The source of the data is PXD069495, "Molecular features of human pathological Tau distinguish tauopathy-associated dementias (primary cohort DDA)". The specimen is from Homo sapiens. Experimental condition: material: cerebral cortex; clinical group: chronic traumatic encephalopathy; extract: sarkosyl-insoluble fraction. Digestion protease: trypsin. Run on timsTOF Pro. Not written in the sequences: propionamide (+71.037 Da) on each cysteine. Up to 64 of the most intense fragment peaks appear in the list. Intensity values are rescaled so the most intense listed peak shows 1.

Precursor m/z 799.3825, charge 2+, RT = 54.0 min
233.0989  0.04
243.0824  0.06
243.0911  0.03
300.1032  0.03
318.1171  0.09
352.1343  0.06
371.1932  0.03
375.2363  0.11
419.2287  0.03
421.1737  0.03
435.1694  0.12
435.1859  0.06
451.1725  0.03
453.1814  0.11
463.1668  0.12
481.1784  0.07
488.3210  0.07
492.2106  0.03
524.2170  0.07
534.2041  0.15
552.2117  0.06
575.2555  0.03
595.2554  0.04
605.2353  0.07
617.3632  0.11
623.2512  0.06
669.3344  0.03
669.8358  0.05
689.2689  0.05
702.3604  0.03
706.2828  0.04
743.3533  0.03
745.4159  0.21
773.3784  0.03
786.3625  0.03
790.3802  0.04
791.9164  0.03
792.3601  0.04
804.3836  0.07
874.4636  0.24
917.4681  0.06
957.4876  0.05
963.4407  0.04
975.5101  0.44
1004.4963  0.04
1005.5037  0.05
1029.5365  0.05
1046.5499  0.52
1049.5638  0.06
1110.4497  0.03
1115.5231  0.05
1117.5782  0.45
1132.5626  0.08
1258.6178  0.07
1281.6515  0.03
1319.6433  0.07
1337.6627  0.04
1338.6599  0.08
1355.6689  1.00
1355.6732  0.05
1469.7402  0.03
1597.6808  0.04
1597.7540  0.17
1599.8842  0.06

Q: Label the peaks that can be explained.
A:
233.0989  a2
243.0824  b2-H2O
300.1032  b3-H2O
318.1171  b3
352.1343  internal MGY
371.1932  internal QEI
375.2363  y3
453.1814  a4
463.1668  b4-H2O
481.1784  b4
488.3210  y4
524.2170  a5
534.2041  b5-H2O
552.2117  b5
595.2554  a6
605.2353  b6-H2O
617.3632  y5
623.2512  b6
669.3344  y12 2+
706.2828  b7-H2O
745.4159  y6
790.3802  parent-H2O 2+
874.4636  y7
957.4876  y8-H2O
975.5101  y8
1029.5365  y9-NH3
1046.5499  y9
1110.4497  b10
1117.5782  y10
1319.6433  y12-H2O
1337.6627  y12
1597.7540  parent

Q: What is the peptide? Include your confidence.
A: EMGYAATEQEISLR
Confidence: almost certain, 99%

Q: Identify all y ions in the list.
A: y3, y4, y5, y6, y7, y8, y9, y10 and y12.